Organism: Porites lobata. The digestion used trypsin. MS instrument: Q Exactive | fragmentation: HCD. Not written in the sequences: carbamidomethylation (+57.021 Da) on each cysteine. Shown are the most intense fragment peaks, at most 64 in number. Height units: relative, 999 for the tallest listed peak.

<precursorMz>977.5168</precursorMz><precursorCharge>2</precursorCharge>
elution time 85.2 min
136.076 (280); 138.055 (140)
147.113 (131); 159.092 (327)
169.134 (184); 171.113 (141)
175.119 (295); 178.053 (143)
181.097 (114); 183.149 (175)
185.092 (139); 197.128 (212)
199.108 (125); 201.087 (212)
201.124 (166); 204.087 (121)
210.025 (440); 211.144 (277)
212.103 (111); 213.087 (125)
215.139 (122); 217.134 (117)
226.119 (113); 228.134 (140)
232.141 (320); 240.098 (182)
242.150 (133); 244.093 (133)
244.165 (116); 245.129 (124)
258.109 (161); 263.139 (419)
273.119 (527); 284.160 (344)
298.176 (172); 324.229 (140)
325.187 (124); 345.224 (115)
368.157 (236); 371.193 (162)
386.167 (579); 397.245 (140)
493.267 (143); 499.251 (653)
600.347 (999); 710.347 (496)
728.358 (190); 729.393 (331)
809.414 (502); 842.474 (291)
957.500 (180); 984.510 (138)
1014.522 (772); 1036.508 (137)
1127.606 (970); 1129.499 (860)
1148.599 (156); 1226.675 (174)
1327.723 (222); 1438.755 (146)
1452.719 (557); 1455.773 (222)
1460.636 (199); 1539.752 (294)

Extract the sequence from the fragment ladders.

The precursor at m/z 977.5168 with charge 2+ has a neutral mass of 1953.019 Da.

The y-ion series, read from the C-terminus, with a start of 19.018 (water plus a proton):
y1 175.119: +156.101 = R
y2 232.141: +57.022 = G
y3 345.224: +113.083 = L/I
y? 600.347: +255.123 = an unassigned stretch
y? 729.393: +129.046 = E
y? 842.474: +113.081 = L/I
y? 957.500: +115.026 = D
y? 1014.522: +57.022 = G
y? 1127.606: +113.084 = L/I
y? 1226.675: +99.069 = V
y? 1327.723: +101.048 = T
y? 1455.773: +128.050 = Q
Mass difference, last y ion to MH+: 498.25 = an unassigned stretch

b ladder as read from the N-terminus, with a proton (1.007) as the base:
b2 201.087: +200.080 = a gap that may be A + E (this step gives no order)
b3 258.109: +57.022 = G
b4 386.167: +128.058 = Q
b5 499.251: +113.084 = L/I
b7 728.358: +229.107 = a gap that may be Q + T (this step gives no order)

These singly charged ions give only part of the sequence: {200.080}GQLQTVLGDLE{255.123}LGR. Mass does not tell L from I, so L stands for either.

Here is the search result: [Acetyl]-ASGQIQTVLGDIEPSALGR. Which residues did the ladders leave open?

- [Acetyl]-AS: calculated 200.080, observed 200.080
- PSA: calculated 255.122, observed 255.123
The peptide's calculated mass is 1953.017 Da.

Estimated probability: 99%
Identified fragments:
ion	m/z
y1	175.119
y2	232.141
y3	345.224
y6	600.347
y7	729.393
y8	842.474
y9	957.500
y10	1014.522
y11	1127.606
y12	1226.675
y13	1327.723
y14	1455.773
b2	201.087
b3	258.109
b4	386.167
b5	499.251
b7	728.358
y14-NH3	1438.755
b3-H2O	240.098
b4-H2O	368.157
b7-H2O	710.347
b8-H2O	809.414
int(LG)	171.113
int(PS)	185.092
int(TV)	201.124
int(QI)	242.150
int(SGQ)	273.119